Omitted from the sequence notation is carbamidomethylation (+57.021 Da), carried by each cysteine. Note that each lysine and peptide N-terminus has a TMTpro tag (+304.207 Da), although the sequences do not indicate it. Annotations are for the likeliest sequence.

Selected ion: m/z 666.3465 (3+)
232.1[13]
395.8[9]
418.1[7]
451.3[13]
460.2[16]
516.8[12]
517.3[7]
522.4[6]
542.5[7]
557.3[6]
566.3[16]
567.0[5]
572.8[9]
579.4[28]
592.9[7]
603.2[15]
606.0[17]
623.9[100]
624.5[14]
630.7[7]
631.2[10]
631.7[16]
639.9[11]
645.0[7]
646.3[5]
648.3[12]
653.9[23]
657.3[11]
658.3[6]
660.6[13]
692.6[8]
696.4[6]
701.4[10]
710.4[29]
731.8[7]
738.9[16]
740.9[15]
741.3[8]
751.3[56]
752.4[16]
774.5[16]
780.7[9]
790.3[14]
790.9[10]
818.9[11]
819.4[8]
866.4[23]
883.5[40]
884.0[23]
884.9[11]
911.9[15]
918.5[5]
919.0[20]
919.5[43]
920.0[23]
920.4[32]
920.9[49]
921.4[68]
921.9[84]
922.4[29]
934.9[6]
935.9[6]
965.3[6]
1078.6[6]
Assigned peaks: y2 = 232.1 | y4 = 418.1 | y5 = 517.3 | y7 = 751.3 | y8 = 866.4 | y9 = 965.3 | y10 = 1078.6 | b4²⁺ = 395.8 | b5 = 919.5 | b5²⁺ = 460.2 | b6²⁺ = 516.8 | b7²⁺ = 566.3 | b8²⁺ = 623.9 | b10²⁺ = 740.9 | b11²⁺ = 790.9 | b12²⁺ = 818.9 | b13²⁺ = 883.5 | b14²⁺ = 911.9 | y6-H2O = 646.3 | b7-H2O²⁺ = 557.3 | y7 13C = 752.4
Sequences that fit:
* ERAEELVDSFVGEGR (99%)
Mods: only the fixed ones
Monoisotopic mass: 1996.0186 Da
Matched intensity: 37%
Protein: Putative cytochrome P450 hydroxylase (KY5_6401, A0A291QI70)
Location: 119-133
Organism: Streptomyces formicae
Precursor neutral mass: 1996.018 Da
Order not fixed by the main ion series: E1-E4, S9-F10

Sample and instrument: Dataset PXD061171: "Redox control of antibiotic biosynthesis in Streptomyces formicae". Biological source: Streptomyces formicae. The sample: material: whole-cell biomass; medium: SFM agar; time: 5 days growth. The proteins underwent trypsin digestion. The peptide ions were fragmented by CID; the mass spectrometer was Orbitrap Eclipse. Low-resolution MS/MS; allow 0.5 m/z on fragment masses.